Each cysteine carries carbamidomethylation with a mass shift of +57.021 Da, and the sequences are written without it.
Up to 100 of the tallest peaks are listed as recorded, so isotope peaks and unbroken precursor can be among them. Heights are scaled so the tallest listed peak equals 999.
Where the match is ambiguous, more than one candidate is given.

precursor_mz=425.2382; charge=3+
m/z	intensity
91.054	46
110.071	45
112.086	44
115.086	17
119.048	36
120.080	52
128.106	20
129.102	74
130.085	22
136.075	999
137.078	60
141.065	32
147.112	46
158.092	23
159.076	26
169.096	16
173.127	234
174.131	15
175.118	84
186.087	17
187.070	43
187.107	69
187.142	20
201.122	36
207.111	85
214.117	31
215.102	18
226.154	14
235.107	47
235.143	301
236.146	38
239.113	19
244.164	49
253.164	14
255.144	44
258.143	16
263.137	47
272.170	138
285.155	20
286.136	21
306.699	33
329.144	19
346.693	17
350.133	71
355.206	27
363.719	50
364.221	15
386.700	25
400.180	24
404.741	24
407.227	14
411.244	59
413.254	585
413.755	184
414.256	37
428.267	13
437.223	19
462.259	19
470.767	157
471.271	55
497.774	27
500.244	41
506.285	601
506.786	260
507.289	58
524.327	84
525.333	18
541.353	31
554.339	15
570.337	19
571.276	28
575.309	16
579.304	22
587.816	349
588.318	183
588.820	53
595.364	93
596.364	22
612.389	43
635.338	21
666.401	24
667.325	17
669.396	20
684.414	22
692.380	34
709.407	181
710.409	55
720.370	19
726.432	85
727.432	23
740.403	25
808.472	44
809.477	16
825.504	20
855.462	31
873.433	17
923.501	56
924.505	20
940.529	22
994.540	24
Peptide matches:
* VYADVNALRPR (confidence 99%)
Modified residues: none
Chemical formula: C56H92N18O16
Calculated monoisotopic mass: 1272.6939 Da
Precursor mass error: -0.9 ppm
Share of listed intensity explained: 82%
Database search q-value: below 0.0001
Protein: non-specific serine/threonine protein kinase (MEDL_64038, A0A8S3VCH1)
Location: 9-19
Fragment matches: y1+ (175.118), y2+ (272.170), y3+ (428.267), y4+ (541.353), y5+ (612.389), y5++ (306.699), y6+ (726.432), y6++ (363.719), y7+ (825.504), y7++ (413.254), y8+ (940.529), y8++ (470.767), y9++ (506.285), y10++ (587.816), b2+ (263.137), y1-NH3+ (158.092), y2-NH3+ (255.144), y3-NH3+ (411.244), y4-NH3+ (524.327), y5-NH3+ (595.364), y6-NH3+ (709.407), y6-NH3++ (355.206), y7-NH3+ (808.472), y7-NH3++ (404.741), y8-NH3+ (923.501), y9-NH3+ (994.540), y9-NH3++ (497.774), y10-NH3++ (579.304), a2+ (235.143), internal AD-CO (159.076), internal NA (186.087), internal AD (187.070), internal DV-CO (187.107), internal YA-CO (207.111), internal VN (214.117), internal DV (215.102), internal YA (235.107), internal VNA (285.155), internal ADV (286.136), internal DVN (329.144), internal YAD (350.133), internal ADVN (400.180), immonium R-NH3 (112.086), immonium Y (136.075), immonium Y iso1 (137.078), a2+ iso1 (236.146), y6++ iso1 (364.221), y7++ iso1 (413.755), y7++ iso2 (414.256), y8++ iso1 (471.271), y9++ iso1 (506.786), y9++ iso2 (507.289), y4-NH3+ iso1 (525.333), y10++ iso1 (588.318), y10++ iso2 (588.820), y5-NH3+ iso1 (596.364), y6-NH3+ iso1 (710.409), y6+ iso1 (727.432), y7-NH3+ iso1 (809.477), y8-NH3+ iso1 (924.505)

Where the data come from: The sample analysed here came from Mytilus edulis. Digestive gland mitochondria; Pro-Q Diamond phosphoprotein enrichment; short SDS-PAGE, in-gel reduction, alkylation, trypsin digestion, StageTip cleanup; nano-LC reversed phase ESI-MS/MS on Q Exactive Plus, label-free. Experimental condition: material: digestive gland mitochondria; extract: phosphoprotein enrichment; treatment: normoxic control. Proteolysis was carried out with trypsin.